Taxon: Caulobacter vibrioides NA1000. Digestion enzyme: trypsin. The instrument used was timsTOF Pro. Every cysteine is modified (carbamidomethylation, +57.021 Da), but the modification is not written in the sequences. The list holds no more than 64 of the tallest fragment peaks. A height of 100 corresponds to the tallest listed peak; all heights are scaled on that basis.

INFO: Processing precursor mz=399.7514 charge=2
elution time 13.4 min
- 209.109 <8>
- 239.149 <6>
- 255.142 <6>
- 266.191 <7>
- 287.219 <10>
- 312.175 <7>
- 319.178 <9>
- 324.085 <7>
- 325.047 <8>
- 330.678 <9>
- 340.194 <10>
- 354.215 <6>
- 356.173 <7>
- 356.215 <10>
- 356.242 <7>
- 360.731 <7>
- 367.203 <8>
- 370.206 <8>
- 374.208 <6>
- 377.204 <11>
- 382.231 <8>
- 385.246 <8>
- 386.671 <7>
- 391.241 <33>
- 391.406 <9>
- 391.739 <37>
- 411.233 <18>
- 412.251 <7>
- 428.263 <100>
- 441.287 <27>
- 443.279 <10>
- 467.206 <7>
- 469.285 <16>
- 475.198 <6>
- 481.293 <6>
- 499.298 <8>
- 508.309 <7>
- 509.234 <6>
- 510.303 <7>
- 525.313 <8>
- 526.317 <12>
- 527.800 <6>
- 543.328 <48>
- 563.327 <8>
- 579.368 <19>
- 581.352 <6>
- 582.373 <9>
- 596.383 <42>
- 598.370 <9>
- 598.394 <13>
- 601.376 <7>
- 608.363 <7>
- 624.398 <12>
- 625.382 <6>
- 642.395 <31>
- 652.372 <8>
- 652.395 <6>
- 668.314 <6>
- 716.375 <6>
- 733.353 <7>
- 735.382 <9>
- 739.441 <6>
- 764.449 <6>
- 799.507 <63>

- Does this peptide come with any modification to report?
  Negative.

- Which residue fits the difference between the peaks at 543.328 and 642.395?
  The gap amounts to 99.067; the matching residue is valine (V) at residue mass 99.068.

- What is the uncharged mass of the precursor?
  First m/z − 1.00728, then × 2: 797.488 Da.

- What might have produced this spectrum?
  RVTAPVR, probability 0.95

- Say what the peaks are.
  239.15: b2-NH3, 340.19: b3-NH3, 354.22: y3-NH3, 391.24: parent-NH3^2+, 411.23: b4-NH3, 428.26: b4, 525.31: b5, 543.33: y5, 642.40: y6

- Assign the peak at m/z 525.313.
  m/z 525.313 is b5: the first 5 residues (RVTAP), charge 1+.